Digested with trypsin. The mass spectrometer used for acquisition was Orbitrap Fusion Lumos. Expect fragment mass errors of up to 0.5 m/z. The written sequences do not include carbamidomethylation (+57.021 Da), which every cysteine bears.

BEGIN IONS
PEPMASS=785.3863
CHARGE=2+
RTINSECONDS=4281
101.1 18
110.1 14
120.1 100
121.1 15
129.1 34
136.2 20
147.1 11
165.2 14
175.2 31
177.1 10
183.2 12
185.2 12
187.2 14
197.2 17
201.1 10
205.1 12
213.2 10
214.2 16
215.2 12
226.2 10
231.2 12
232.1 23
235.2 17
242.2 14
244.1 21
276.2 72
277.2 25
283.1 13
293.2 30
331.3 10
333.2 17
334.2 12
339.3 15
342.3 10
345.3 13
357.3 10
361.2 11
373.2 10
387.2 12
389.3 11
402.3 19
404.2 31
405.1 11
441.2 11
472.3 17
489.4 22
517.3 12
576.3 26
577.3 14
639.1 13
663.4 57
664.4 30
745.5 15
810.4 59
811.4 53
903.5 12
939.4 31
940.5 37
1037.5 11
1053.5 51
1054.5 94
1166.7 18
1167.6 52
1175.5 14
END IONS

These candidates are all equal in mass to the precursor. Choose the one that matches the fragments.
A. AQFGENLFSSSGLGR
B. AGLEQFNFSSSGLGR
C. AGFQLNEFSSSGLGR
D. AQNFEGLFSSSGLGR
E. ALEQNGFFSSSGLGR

The answer is AGFQLNEFSSSGLGR, option C.

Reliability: secure, 99%
Ion assignments:
120.1: imm. F
276.2: b3
810.4: y8
663.4: y7
1053.5: y10
129.1: b2
404.2: b4
939.4: y9
175.2: y1
664.4: y7 13C
576.3: y6
232.1: y2
489.4: y5 or a5
402.3: y4
101.1: a2
1166.7: y11
214.2: y2-H2O
345.3: y3
517.3: b5
387.2: b4-NH3
405.1: b4 13C